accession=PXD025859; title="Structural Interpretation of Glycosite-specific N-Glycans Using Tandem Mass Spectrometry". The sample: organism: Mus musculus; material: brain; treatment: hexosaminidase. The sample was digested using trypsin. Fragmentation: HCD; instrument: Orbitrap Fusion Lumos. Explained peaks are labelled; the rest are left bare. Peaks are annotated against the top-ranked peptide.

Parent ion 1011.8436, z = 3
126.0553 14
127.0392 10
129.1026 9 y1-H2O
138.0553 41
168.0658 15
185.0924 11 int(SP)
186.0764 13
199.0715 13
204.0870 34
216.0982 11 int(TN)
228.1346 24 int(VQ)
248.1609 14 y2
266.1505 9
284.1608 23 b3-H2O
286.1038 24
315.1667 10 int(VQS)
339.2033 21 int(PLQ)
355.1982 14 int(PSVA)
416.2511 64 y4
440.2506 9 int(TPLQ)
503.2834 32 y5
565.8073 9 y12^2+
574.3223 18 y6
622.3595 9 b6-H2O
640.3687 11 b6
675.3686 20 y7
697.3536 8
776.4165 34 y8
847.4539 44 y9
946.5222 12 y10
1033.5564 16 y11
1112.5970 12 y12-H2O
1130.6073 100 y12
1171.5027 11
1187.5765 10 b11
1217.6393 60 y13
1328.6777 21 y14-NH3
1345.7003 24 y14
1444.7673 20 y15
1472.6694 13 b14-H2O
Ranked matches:
#1 LSTPLQTNC(+57.02)TASESVVQSPSVATTASPATK 99%
Mods: carbamidomethylation on C9
Molecular formula: C126H213N35O49S
Theoretical neutral mass: 3032.4972 Da
Precursor mass error: +3.9 ppm
Backbone bonds with an ion: 15 of 29
Source protein: Aminoacyl tRNA synthase complex-interacting multifunctional protein 1 (Aimp1, P31230)
Observed mass: 3032.509 Da